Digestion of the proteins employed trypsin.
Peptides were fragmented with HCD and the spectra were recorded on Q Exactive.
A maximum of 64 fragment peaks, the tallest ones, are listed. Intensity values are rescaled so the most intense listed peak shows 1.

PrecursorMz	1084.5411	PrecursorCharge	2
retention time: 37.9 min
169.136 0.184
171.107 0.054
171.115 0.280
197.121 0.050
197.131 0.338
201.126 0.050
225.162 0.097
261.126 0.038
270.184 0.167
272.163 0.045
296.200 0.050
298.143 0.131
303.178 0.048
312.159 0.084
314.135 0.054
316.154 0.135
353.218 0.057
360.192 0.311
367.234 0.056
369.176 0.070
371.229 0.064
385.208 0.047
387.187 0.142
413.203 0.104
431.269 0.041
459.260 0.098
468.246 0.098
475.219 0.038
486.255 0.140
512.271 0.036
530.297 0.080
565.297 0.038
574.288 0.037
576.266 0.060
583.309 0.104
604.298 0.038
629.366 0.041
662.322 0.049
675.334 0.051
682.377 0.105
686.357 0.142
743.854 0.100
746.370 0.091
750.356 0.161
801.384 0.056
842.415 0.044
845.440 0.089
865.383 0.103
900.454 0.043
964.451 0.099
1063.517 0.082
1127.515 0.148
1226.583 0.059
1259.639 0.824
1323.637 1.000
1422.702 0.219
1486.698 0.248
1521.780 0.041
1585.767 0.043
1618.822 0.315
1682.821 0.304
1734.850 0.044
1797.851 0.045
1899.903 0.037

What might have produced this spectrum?
VAVTDPVYPVYVDSNVM[+15.9949]AGR
Certainty: 99%
Other candidates: -

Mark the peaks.
1323.637 = y12; 1259.639 = y12-CH4SO; 1618.822 = y15-CH4SO; 360.192 = internal PVY; 1682.821 = y15; 171.115 = b2; 1486.698 = y13; 1422.702 = y13-CH4SO; 270.184 = b3; 750.356 = y7; 1127.515 = y10; 686.357 = y7-CH4SO; 387.187 = internal AVTD; 486.255 = b5; 682.377 = b7; 583.309 = b6; 413.203 = internal VTDP; 865.383 = y8; 743.854 = y13++; 964.451 = y9; 459.260 = internal VYPV; 468.246 = b5-H2O; 845.440 = b8; 1063.517 = y10-CH4SO; 371.229 = b4; 1226.583 = y11; 353.218 = b4-H2O; 801.384 = y8-CH4SO; 314.135 = internal TDP; 662.322 = y12++; 303.178 = y3; 1797.851 = y16; 1585.767 = y14; 900.454 = y9-CH4SO; 565.297 = b6-H2O; 475.219 = internal DPVY; 574.288 = internal PVYVD

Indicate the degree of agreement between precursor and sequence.
By calculation the m/z is 1084.5383, which means an error of +2.6 ppm.

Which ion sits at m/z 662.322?
The ion y12++ accounts for m/z 662.322: the last 12 residues (PVYVDSNVMAGR), charge 2+.